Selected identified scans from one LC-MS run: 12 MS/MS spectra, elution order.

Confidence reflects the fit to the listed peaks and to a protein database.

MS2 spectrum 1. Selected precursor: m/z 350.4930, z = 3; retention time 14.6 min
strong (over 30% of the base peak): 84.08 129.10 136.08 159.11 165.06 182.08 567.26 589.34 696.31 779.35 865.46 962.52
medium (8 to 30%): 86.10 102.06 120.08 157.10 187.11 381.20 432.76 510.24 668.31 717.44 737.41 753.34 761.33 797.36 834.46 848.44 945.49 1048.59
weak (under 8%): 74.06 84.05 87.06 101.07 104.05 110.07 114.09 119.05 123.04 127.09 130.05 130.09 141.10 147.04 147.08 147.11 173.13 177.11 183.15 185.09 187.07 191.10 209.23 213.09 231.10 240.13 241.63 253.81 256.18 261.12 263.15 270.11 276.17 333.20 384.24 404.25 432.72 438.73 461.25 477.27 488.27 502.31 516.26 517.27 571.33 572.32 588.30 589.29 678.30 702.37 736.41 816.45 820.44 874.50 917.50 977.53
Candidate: RSHEGETAY (secure, 99%)
Assigned peaks: Imm-T 74.06, Imm-E-H2O 84.05, Imm-E 102.06, Imm-H 110.07, Imm-Y 136.08, y(1)+ 182.08, b(3)++ 191.10, b(3)+ 381.20, b(4)+ 510.24, b(5)+ 567.26, a(6)+ 668.31, b(6)-H2O+ 678.30, b(6)+ 696.31, b(7)-H2O+ 779.35, b(7)+ 797.36

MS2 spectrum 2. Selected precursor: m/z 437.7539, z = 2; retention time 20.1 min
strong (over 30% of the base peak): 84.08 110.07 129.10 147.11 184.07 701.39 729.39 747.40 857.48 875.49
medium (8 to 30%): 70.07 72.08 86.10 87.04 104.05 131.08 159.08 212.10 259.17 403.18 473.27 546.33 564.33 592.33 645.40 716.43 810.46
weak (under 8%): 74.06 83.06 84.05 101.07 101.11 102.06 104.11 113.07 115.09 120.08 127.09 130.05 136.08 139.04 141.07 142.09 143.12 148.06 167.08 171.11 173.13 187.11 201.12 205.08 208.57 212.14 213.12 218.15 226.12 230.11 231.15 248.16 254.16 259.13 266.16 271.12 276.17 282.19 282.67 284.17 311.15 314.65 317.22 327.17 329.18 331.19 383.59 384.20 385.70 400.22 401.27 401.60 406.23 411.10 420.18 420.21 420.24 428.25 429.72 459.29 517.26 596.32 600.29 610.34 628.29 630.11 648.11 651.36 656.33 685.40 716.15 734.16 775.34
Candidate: ASAVTQVAK (secure, 99%)
Assigned peaks: Imm-V 72.08, Imm-T 74.06, Imm-Q-NH3 84.05, Imm-K-NH3 84.08, Imm-Q 101.07, Imm-K 101.11, y(1)-H2O+ 129.10, a(2)+ 131.08, b(2)-H2O+ 141.07, y(1)+ 147.11, b(2)+ 159.08, y(2)-NH3+ 201.12, b(3)-H2O+ 212.10, y(2)+ 218.15, b(3)+ 230.11, y(3)+ 317.22, b(4)+ 329.18, y(4)-NH3+ 428.25, y(5)+ 546.33, y(6)+ 645.40, y(7)+ 716.43

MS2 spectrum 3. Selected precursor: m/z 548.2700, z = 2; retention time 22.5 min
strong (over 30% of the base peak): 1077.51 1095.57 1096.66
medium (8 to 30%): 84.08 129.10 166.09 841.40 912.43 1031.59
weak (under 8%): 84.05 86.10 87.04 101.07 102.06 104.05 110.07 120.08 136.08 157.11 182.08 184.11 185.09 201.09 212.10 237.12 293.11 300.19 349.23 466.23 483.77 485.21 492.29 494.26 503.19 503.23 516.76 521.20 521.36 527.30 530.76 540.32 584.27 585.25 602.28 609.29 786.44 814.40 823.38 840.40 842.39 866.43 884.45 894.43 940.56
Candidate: QTKEDKEAF (secure, 99%)
Assigned peaks: Imm-E-H2O 84.05, Imm-K-NH3 84.08, a(1)+ 101.07, Imm-E 102.06, Imm-F 120.08, y(1)+ 166.09, b(2)-H2O+ 212.10, y(2)+ 237.12, y(4)+ 494.26, b(5)-H2O+ 584.27, b(5)-NH3+ 585.25, b(5)+ 602.28, y(5)+ 609.29, b(7)-H2O+ 841.40, b(7)-NH3+ 842.39, y(7)+ 866.43

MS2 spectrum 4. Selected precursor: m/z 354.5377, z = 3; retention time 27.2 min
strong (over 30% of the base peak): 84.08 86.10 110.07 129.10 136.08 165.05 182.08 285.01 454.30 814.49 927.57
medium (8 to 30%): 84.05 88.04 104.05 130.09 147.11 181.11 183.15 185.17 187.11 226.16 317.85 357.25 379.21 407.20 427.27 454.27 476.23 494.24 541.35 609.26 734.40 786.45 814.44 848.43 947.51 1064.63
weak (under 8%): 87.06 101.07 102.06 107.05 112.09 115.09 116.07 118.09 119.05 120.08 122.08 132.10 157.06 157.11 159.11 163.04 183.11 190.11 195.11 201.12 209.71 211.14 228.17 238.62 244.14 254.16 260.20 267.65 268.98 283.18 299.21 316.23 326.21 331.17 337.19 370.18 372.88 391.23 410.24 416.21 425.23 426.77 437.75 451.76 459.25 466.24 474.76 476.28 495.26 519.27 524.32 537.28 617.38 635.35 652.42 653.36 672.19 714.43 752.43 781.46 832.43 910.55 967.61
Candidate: KVAQPKEVY (probable, 90%)
Assigned peaks: Imm-E-H2O 84.05, Imm-K-NH3 84.08, Imm-Q 101.07, Imm-E 102.06, Imm-Y 136.08, y(1)+ 182.08, b(2)-NH3+ 211.14, b(2)+ 228.17, b(3)+ 299.21, b(7)++ 391.23, b(4)-NH3+ 410.24, b(4)+ 427.27, b(5)+ 524.32, b(6)+ 652.42, b(7)+ 781.46

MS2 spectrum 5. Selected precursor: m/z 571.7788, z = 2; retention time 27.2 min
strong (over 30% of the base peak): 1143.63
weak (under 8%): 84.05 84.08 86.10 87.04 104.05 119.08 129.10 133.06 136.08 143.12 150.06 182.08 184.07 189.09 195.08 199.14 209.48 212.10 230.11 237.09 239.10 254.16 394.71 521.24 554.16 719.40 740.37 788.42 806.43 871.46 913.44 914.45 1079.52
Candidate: TQYTKPNQY (probable, 90%)
Assigned peaks: Imm-Q-NH3 84.05, Imm-K-NH3 84.08, Imm-Y 136.08, y(1)+ 182.08, b(2)-H2O+ 212.10, b(2)+ 230.11, y(4)+ 521.24, y(7)+ 913.44

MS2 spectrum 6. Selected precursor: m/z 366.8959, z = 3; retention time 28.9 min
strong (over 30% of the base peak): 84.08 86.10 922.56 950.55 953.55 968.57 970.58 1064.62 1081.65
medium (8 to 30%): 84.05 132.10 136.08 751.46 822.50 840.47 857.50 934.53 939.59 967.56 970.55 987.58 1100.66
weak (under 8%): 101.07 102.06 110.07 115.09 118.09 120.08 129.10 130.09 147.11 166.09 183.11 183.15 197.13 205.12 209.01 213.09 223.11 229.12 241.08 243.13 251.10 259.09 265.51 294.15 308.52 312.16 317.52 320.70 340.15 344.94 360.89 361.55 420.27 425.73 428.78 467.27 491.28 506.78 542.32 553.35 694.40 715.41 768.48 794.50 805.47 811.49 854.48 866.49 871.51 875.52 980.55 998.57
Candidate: KVREVRAQL (secure, 99%)
Assigned peaks: Imm-E-H2O 84.05, Imm-K-NH3 84.08, Imm-L/I 86.10, Imm-Q 101.07, Imm-E 102.06, y(1)+ 132.10, y(2)-NH3+ 243.13, precursor-H2O+++ 360.89, b(7)++ 420.27, y(6)+ 715.41, b(6)-NH3+ 751.46, b(6)+ 768.48, b(7)-NH3+ 822.50, y(7)-NH3+ 854.48, y(7)+ 871.51, b(8)-NH3+ 950.55, y(8)-NH3+ 953.55, y(8)+ 970.58

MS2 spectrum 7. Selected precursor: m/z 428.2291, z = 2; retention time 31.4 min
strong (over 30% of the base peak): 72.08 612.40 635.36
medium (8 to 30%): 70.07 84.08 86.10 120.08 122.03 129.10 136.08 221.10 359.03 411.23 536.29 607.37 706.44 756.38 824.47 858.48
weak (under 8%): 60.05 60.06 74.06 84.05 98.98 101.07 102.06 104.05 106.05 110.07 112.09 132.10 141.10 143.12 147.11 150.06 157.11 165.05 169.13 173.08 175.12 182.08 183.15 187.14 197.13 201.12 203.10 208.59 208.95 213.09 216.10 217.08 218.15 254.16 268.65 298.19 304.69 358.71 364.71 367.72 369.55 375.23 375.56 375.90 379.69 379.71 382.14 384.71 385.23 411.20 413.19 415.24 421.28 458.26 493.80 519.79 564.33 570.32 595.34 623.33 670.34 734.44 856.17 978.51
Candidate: VPRPGGAVC (probable, 95%)
Assigned peaks: Imm-P 70.07, Imm-V 72.08, Imm-R-NH3 112.09, y(1)+ 122.03, a(2)+ 169.13, b(2)+ 197.13, y(2)+ 221.10, b(8)++ 367.72, int. PRPGGA 536.29, b(6)+ 564.33, a(7)+ 607.37, b(7)+ 635.36, a(8)+ 706.44, b(8)+ 734.44, y(8)+ 756.38
Likely interfering peptide: KTLDPDPAIRR [z=3] - y(1)+ 175.12, b(4)+ 458.26, y(5)+ 612.40, b(6)+ 670.34, y(7)+ 824.47

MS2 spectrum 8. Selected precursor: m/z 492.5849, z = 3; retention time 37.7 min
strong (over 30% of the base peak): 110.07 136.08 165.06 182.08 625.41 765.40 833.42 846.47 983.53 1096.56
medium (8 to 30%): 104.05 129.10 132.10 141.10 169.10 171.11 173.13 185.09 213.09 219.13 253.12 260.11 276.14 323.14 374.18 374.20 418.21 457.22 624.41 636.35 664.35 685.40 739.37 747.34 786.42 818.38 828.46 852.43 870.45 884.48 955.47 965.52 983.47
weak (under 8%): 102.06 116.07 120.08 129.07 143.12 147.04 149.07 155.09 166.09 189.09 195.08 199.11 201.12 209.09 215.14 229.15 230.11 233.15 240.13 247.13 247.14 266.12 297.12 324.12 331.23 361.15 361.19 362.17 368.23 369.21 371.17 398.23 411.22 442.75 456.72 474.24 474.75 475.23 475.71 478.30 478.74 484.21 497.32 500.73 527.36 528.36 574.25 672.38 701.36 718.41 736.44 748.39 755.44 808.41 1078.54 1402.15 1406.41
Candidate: KQKEIQEPDPTY (probable, 90%)
Assigned peaks: Imm-E 102.06, b(2)-H2O++ 120.08, Imm-Y 136.08, y(1)+ 182.08, b(2)-NH3+ 240.13, y(3)-H2O+ 362.17, b(3)-NH3+ 368.23, b(7)++ 442.75, y(5)-H2O+ 574.25, b(6)+ 755.44, b(7)+ 884.48, b(9)+ 1096.56

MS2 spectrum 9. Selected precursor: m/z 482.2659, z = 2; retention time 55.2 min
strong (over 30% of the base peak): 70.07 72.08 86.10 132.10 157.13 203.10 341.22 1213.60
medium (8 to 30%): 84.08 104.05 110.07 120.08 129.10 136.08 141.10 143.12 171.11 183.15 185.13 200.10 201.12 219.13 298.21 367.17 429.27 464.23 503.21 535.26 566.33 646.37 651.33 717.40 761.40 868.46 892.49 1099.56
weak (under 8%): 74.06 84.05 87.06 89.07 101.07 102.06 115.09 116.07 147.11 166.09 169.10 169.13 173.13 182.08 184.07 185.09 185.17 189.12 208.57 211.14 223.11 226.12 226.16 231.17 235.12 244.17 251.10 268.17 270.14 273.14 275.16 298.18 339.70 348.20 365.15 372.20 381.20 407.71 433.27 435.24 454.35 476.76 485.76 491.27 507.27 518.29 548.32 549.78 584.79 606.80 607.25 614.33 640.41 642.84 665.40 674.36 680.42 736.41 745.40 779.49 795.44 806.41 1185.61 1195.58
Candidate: APTQHPLSL (secure, 99%)
Assigned peaks: Imm-P 70.07, Imm-T 74.06, Imm-Q-NH3 84.05, Imm-L/I 86.10, Imm-Q 101.07, Imm-H 110.07, y(1)+ 132.10, a(2)+ 141.10, b(2)+ 169.10, y(2)-H2O+ 201.12, y(2)+ 219.13, b(3)+ 270.14, int. PLS 298.18, int. HPL 348.20, int. TQH 367.17, b(8)-H2O++ 407.71, y(4)+ 429.27, int. HPLS 435.24, int. PTQH 464.23, a(5)+ 507.27, b(5)+ 535.26, y(5)-H2O+ 548.32, y(5)+ 566.33, int. PTQHPL 674.36, a(7)+ 717.40, b(7)+ 745.40, y(7)+ 795.44, y(8)+ 892.49

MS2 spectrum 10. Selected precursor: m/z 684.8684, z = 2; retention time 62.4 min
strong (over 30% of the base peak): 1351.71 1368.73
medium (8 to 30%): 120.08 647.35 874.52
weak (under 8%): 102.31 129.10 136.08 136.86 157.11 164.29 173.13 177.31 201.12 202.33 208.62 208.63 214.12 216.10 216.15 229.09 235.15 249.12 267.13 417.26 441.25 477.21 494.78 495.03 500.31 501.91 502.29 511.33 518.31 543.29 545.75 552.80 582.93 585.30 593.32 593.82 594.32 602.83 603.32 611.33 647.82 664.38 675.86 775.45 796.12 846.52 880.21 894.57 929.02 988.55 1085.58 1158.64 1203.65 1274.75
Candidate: RLFTEKVNNTF (secure, 99%)
Assigned peaks: Imm-F 120.08, y(2)-H2O+ 249.12, y(2)+ 267.13, b(3)+ 417.26, y(4)-H2O+ 477.21, b(8)++ 494.78, b(4)+ 518.31, b(9)-NH3++ 543.29, b(10)-H2O++ 593.32, b(10)-NH3++ 593.82, b(5)+ 647.35, precursor-H2O++ 675.86, b(6)+ 775.45, a(7)+ 846.52, b(7)+ 874.52, b(8)+ 988.55, b(9)-NH3+ 1085.58, b(10)+ 1203.65, precursor+ 1368.73

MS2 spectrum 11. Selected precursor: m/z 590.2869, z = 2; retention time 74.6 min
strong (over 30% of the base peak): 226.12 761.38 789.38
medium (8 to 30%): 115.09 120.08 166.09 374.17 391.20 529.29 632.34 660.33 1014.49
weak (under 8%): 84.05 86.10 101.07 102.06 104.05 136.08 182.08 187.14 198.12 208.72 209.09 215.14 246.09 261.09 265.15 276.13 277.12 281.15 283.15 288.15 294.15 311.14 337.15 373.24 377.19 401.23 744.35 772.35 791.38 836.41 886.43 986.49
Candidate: RMIQMEPQF (secure, 99%)
Assigned peaks: Imm-E-H2O 84.05, Imm-L/I 86.10, Imm-Q 101.07, Imm-E 102.06, Imm-M 104.05, Imm-F 120.08, y(1)+ 166.09, int. PQ-CO 198.12, int. PQ 226.12, int. ME 261.09, b(4)++ 265.15, y(2)-H2O+ 276.13, y(2)-NH3+ 277.12, b(2)+ 288.15, y(2)+ 294.15, a(3)+ 373.24, y(3)-NH3+ 374.17, y(3)+ 391.20, b(3)+ 401.23, b(4)+ 529.29, a(5)+ 632.34, b(5)+ 660.33, a(6)+ 761.38, b(6)-NH3+ 772.35, b(6)+ 789.38, b(7)+ 886.43, a(8)+ 986.49, b(8)+ 1014.49

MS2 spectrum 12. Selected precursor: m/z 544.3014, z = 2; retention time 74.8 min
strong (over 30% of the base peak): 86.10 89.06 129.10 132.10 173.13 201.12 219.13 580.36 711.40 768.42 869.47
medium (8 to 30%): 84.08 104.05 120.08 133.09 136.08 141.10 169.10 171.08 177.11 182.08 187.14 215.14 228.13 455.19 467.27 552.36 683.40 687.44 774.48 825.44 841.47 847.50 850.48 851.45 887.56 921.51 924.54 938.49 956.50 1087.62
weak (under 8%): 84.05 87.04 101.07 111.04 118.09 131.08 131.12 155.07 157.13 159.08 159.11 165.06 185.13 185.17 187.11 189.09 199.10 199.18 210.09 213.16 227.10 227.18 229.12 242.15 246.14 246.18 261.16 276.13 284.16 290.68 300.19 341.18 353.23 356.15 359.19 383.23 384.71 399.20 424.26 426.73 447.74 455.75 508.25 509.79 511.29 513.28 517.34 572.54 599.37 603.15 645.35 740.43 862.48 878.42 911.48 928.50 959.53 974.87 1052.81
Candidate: RPVNLMGTSL (secure, 99%)
Assigned peaks: Imm-L/I 86.10, Imm-M 104.05, int. GT-CO 131.08, y(1)+ 132.10, int. GT 159.08, int. TS-H2O 171.08, int. TS 189.09, y(2)-H2O+ 201.12, y(2)+ 219.13, int. NL 228.13, b(5)++ 290.68, b(3)+ 353.23, y(4)-H2O+ 359.19, b(7)++ 384.71, int. PVNL 424.26, b(4)+ 467.27, y(5)+ 508.25, a(5)+ 552.36, b(5)+ 580.36, a(6)+ 683.40, b(6)+ 711.40, a(7)+ 740.43, b(7)+ 768.42, a(8)+ 841.47, b(8)-H2O+ 851.45, b(8)+ 869.47, a(9)+ 928.50, b(9)-H2O+ 938.49, b(9)+ 956.50

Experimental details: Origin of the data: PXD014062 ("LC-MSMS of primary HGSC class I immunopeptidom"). The biological material was derived from Homo sapiens. Sample details: material: ovarian tumor tissue; clinical group: high-grade serous ovarian carcinoma; extract: MHC class I immunoprecipitated peptides (W6/32). The samples were not digested with a protease. For these measurements the instrument was Q Exactive HF.